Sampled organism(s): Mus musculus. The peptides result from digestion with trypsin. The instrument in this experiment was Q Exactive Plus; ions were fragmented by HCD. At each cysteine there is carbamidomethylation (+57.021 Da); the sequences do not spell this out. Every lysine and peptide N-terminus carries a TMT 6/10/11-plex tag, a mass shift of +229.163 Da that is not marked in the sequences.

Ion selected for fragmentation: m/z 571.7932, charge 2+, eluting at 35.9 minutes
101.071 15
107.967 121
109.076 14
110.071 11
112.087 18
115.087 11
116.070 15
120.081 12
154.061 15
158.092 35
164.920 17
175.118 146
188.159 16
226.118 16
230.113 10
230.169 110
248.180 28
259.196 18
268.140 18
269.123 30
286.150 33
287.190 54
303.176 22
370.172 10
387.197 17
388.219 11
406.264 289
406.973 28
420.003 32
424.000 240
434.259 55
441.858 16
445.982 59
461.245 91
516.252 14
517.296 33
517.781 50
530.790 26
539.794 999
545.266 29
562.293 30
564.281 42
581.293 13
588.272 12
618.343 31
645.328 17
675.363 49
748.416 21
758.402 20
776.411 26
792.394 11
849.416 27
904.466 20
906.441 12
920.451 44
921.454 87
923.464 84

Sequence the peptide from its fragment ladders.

Neutral precursor mass: 1141.572 Da, from m/z 571.7932 at charge 2+.

Series: y; read from: C-terminus; start: water plus a proton (19.018):
y1 175.118: +156.100 = R
y2 303.176: +128.058 = Q
y4 461.245: +158.069 = a gap that may be A + S, or G + T (this step gives no order)
y5 562.293: +101.048 = T
What remains between the final y ion and the whole peptide (MH+)? 580.29 = a stretch that the mass alone does not identify

b ladder as read from the N-terminus, with a proton (1.007) as the base:
b1 287.190: +286.183 = G with the terminal +229.16
b2 434.259: +147.069 = F
b3 581.293: +147.034 = M(+15.99)

Reading, N- to C-terminus: GFM[+15.9949]T(158.069 Da)QR (unresolved stretches are given as masses).

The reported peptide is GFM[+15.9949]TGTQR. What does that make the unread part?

158.069: GT, 158.069 by calculation
The peptide's calculated mass is 1141.575 Da.

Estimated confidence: 0.99
Explained peaks: 101.071: Imm-Q; 112.087: Imm-R-NH3; 120.081: Imm-F; 158.092: y1-NH3; 175.118: y1; 230.169: whole tag; 259.196: a1; 286.150: y2-NH3; 287.190: b1; 303.176: y2; 387.197: y3-NH3; 406.264: a2; 434.259: b2; 461.245: y4; 517.296: b3-CH4SO; 539.794: parent-CH4SO++; 545.266: y5-NH3; 562.293: y5; 581.293: b3; 618.343: b4-CH4SO; 645.328: y6-CH4SO; 675.363: b5-CH4SO; 776.411: b6-CH4SO; 792.394: y7-CH4SO; 904.466: b7-CH4SO